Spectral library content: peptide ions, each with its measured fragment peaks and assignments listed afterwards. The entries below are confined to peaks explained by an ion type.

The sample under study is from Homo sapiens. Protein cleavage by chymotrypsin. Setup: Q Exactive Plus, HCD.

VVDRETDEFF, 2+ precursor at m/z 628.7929
<peaks>
102.0552,0.04 imm E
120.0809,1.00 imm F
166.0861,0.32 y1
171.1490,0.09 a2
199.1440,0.04 b2
245.0766,0.03 internal DE
277.1182,0.01 internal EF
313.1537,0.12 y2
408.1994,0.02 b7(2+)
470.2707,0.01 b4
700.3552,0.02 b6
798.3683,0.01 b7-NH3
815.3892,0.21 b7
916.4336,0.05 a8
926.4156,0.02 b8-H2O
944.4297,0.48 b8
1058.4377,0.05 y8
1063.5024,0.08 a9
1091.4994,0.13 b9
</peaks>
Probability correct: 0.99

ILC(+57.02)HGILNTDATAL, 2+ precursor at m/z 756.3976
<peaks>
110.0714,0.21 imm H
132.1019,0.50 y1
133.0429,0.15 imm C(cam)
145.0968,0.37 internal AT-CO
155.0811,0.21 internal AT-H2O
173.0918,0.73 internal AT
199.1800,0.36 a2
203.1387,0.76 y2
216.0975,0.23 internal NT
217.0810,0.17 internal TD
227.1748,0.23 b2
228.1334,0.15 internal LN
270.1075,0.30 internal TDA-H2O
288.1180,0.13 internal TDA
304.1860,0.14 y3
444.2104,0.18 internal LNTD
461.2515,0.14 b8(2+)
524.2654,0.14 b4
560.2831,0.20 b10-H2O(2+)
569.2892,0.89 b10(2+)
581.2839,0.52 b5
596.2958,0.17 b11-NH3(2+)
646.3271,0.37 b12-H2O(2+)
655.3289,0.19 b12(2+)
694.3703,1.00 b6
807.4540,0.75 b7
921.4957,0.52 b8
1022.5502,0.23 b9
1137.5670,0.48 b10
1208.6034,0.55 b11
1291.6451,0.27 b12-H2O
1309.6460,0.13 b12
</peaks>
Probability correct: 0.99